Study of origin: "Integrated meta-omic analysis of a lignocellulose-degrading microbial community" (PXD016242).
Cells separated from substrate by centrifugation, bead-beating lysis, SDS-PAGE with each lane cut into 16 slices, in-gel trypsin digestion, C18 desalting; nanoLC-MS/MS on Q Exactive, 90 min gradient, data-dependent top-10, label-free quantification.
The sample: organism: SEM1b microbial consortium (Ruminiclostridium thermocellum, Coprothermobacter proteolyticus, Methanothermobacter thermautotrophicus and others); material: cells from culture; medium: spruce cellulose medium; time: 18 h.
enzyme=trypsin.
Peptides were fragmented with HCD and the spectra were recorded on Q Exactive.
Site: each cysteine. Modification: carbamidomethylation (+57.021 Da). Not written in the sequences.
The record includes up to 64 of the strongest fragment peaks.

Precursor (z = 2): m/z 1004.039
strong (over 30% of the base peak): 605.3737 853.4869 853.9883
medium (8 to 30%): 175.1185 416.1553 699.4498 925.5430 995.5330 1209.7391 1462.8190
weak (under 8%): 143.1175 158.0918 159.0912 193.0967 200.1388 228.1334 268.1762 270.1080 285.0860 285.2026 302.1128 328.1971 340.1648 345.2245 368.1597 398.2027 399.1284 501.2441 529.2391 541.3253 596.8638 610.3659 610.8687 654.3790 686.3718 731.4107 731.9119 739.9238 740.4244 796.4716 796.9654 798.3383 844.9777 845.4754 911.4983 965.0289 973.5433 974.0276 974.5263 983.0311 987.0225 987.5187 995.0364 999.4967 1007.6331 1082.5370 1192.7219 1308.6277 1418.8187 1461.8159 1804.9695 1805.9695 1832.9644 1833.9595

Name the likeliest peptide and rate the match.
#1 WDNLPGDKRPEAGLLGIR 99%

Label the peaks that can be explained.
y11++ = 605.3737; y16++ iso1 = 853.9883; y16++ = 853.4869; p-NH3++ = 995.5330; y9 = 925.5430; y1 = 175.1185; b3 = 416.1553; y7 = 699.4498; y11 = 1209.7391; y14-NH3 iso1 = 1462.8190; y14-NH3 = 1461.8159; W immonium = 159.0912; y14++ iso1 = 740.4244; y14++ = 739.9238; b7 = 798.3383; p-H2O++ = 995.0364; b2 = 302.1128; y16-NH3++ iso1 = 845.4754; y14-NH3++ iso1 = 731.9119; y16-NH3++ = 844.9777; b4 = 529.2391; a4 = 501.2441; b11 = 1308.6277; b3-NH3 = 399.1284; y14-NH3++ = 731.4107; b9 = 1082.5370; b17 iso1 = 1833.9595; y11-NH3 = 1192.7219; int NL-CO = 200.1388; int PGD = 270.1080; y11-NH3++ = 596.8638; a17 iso1 = 1805.9695; int PGDK = 398.2027; y10++ = 541.3253; y12-NH3++ = 654.3790; y15++ = 796.4716; y3 = 345.2245; a17 = 1804.9695; b17 = 1832.9644; y1-NH3 = 158.0918; int KR = 285.2026; y3-NH3 = 328.1971; int NL = 228.1334

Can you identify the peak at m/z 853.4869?
Peak m/z 853.4869 -> y16++: the last 16 residues (NLPGDKRPEAGLLGIR), charge 2+.

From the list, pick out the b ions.
b2, b3, b4, b7, b9, b11 and b17.

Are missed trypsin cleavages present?
After K8; 1 in total.